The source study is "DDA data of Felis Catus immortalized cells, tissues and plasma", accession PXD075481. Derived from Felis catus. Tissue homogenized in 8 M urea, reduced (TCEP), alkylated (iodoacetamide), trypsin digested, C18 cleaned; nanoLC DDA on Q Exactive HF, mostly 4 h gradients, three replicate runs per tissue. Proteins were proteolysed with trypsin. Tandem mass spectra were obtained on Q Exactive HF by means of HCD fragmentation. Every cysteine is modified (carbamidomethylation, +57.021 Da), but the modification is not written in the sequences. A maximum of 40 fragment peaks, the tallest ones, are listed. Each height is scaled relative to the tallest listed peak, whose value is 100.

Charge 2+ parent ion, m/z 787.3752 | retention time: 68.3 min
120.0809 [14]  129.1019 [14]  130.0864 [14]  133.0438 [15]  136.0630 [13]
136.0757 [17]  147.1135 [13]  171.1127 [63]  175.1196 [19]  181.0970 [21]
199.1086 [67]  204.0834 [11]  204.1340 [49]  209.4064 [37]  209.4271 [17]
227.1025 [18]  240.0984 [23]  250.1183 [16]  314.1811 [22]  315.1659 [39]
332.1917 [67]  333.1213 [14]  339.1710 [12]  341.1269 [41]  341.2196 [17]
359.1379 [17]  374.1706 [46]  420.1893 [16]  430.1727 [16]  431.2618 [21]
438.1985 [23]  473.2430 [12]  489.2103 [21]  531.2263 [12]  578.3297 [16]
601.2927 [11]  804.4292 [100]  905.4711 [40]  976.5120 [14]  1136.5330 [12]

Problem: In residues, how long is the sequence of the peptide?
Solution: A total of 14 residues.

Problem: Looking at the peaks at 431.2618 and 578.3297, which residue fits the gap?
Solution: The separation is 147.0679, consistent with phenylalanine (F) at residue mass 147.0684.

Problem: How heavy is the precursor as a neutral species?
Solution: Computed: 1572.736 Da. Method: (m/z − 1.00728) × 2.

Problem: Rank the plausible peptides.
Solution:
- (pyro)-QQPTCATPEFVQGK	confident, 99%

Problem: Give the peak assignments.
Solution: [(804.4292, "y7+"), (332.1917, "y3+"), (199.1086, "int(PT)"), (171.1127, "int(PT-CO)"), (204.1340, "y2+"), (374.1706, "int(PEF)"), (341.1269, "int(PTC-H2O)"), (905.4711, "y8+"), (315.1659, "y3-NH3+"), (438.1985, "b4+"), (240.0984, "b2+"), (314.1811, "y3-H2O+"), (181.0970, "int(PT-H2O)"), (431.2618, "y4+"), (227.1025, "int(PE)"), (359.1379, "int(PTC)"), (578.3297, "y5+"), (430.1727, "int(PTCA)"), (420.1893, "b4-H2O+"), (133.0438, "imm C(cam)"), (129.1019, "y1-H2O+"), (333.1213, "int(TCA)"), (976.5120, "y9+"), (120.0809, "imm F"), (130.0864, "y1-NH3+"), (147.1135, "y1+"), (1136.5330, "y10+"), (531.2263, "int(PTCAT)"), (473.2430, "int(PEFV)")]

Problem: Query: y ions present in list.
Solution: y1, y2, y3, y4, y5, y7, y8, y9 and y10.

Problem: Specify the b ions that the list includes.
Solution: b2 and b4.

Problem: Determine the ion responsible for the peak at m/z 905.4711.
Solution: The signal at m/z 905.4711 corresponds to y8+, namely the last 8 residues (TPEFVQGK), charge 1+.